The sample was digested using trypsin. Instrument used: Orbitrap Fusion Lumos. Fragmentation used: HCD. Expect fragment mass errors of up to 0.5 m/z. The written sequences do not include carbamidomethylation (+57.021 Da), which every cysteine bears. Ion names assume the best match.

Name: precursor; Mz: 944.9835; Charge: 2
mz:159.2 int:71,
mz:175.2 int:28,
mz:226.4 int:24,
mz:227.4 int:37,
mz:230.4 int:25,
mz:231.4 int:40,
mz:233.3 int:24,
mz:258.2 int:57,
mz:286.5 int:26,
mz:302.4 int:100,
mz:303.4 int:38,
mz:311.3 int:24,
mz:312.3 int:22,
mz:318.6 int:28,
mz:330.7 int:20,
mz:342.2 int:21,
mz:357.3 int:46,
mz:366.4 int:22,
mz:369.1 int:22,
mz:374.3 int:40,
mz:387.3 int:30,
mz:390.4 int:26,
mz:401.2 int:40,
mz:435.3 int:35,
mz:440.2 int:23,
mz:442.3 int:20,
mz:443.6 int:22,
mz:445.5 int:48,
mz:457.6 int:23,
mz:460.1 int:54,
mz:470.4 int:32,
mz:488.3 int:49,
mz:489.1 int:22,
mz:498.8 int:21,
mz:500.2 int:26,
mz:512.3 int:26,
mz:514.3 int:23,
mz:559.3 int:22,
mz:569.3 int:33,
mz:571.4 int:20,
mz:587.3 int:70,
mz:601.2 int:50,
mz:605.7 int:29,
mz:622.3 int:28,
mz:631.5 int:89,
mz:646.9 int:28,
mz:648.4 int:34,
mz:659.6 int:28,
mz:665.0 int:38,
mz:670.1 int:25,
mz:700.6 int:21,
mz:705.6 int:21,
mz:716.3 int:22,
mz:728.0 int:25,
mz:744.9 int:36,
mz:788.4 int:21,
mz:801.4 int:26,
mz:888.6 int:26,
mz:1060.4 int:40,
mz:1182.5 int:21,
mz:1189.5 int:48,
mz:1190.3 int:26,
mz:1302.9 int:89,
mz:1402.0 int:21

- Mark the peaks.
  159.2 is immonium W; 175.2 is y1; 231.4 is b2; 302.4 is b3; 374.3 is y3; 445.5 is y4; 470.4 is b4-H2O; 488.3 is b4; 559.3 is a5; 587.3 is b5; 631.5 is y5; 700.6 is b6; 744.9 is y6; 888.6 is y8; 1060.4 is y10; 1189.5 is y11; 1190.3 is y11 isotope; 1302.9 is y12; 1402.0 is y13

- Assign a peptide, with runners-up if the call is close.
  TEAWVLETAGSLWAAQR [confident, 99%]

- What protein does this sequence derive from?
  Secernin-2 (Scrn2, Q8VCA8, Mus musculus), residues 167 to 183.

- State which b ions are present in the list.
  b2, b3, b4, b5 and b6.